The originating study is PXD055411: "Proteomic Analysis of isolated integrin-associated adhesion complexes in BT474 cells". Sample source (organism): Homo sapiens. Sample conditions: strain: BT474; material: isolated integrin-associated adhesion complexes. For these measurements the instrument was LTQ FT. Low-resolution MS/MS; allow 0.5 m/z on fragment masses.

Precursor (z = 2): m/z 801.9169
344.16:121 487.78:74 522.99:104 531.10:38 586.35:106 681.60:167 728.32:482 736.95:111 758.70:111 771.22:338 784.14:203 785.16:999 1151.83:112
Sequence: unknown